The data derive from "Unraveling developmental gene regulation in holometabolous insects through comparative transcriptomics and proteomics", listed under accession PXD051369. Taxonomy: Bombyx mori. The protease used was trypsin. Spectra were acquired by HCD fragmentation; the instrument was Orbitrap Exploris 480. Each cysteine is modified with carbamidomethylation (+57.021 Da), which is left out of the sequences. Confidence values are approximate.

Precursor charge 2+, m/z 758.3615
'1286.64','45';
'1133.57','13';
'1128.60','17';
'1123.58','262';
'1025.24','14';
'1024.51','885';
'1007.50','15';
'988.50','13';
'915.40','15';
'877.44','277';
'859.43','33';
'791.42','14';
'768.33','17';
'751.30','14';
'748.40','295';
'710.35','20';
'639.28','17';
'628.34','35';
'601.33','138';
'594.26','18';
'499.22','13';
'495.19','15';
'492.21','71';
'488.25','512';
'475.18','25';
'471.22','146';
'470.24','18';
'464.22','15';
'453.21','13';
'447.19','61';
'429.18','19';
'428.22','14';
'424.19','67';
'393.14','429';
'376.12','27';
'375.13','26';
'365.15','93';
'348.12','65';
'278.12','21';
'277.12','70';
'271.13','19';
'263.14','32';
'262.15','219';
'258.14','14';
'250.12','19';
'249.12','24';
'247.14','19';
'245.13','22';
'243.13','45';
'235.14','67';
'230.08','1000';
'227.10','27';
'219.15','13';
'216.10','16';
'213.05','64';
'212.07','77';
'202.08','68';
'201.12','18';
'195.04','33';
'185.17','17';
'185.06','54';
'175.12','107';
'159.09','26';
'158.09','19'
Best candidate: DNYVFEFIPESR
How sure: confident
Not ruled out: none
Mods: none; Formula: C70H98N16O22; Monoisotopic mass: 1514.7042 Da; Matched intensity: 88%; Bonds covered: 9 of 11; Observed mass: 1514.708 Da; Stretches of unproven order: D1-N2, P9-E10
Identified fragments: 158.09 = y1-NH3, 175.12 = y1, 202.08 = a2, 212.07 = b2-H2O, 213.05 = b2-NH3, 219.15 = internal-VF-CO, 227.10 = internal-PE, 230.08 = b2, 245.13 = y2-NH3, 247.14 = internal-VF, 249.12 = internal-FE-CO, 250.12 = internal-NY-CO, 262.15 = y2, 277.12 = internal-FE, 278.12 = internal-NY, 365.15 = a3, 375.13 = b3-H2O, 376.12 = b3-NH3, 393.14 = b3, 424.19 = internal-FEF, 464.22 = a4, 470.24 = y4-H2O, 471.22 = y4-NH3, 475.18 = b4-NH3, 488.25 = y4, 492.21 = b4, 601.33 = y5, 639.28 = b5, 748.40 = y6, 751.30 = b6-NH3, 768.33 = b6, 859.43 = y7-H2O, 877.44 = y7, 1024.51 = y8, 1123.58 = y9, 1286.64 = y10